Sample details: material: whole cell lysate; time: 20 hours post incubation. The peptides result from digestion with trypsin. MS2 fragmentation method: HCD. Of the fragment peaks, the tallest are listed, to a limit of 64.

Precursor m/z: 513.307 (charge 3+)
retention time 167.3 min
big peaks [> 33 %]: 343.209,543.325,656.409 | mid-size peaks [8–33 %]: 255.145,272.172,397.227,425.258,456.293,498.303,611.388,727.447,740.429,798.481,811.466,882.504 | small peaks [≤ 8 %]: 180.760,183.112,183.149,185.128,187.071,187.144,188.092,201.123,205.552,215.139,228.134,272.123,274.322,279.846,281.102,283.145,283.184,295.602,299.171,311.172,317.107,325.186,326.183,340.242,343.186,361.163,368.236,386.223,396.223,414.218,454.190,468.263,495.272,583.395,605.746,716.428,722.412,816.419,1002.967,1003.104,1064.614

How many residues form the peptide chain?
Length: 15 residues.

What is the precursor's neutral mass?
Multiplying (m/z − 1.00728) by 3 gives a neutral mass of 1536.899 Da.

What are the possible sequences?
KALNALEAALSLAPR
Estimated confidence: confident

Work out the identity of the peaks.
272.172: y2
343.209: y3
456.293: y4
543.325: y5
656.409: y6
727.447: y7
798.481: y8
498.303: b5
611.388: b6
740.429: b7
811.466: b8
882.504: b9
255.145: y2-NH3
326.183: y3-NH3
183.112: b2-NH3
722.412: b7-H2O
1064.614: b11-H2O
583.395: a6
185.128: internal-AL
201.123: internal-LS
228.134: internal-LN
272.123: internal-EAA
299.171: internal-ALN

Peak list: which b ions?
b5, b6, b7, b8 and b9.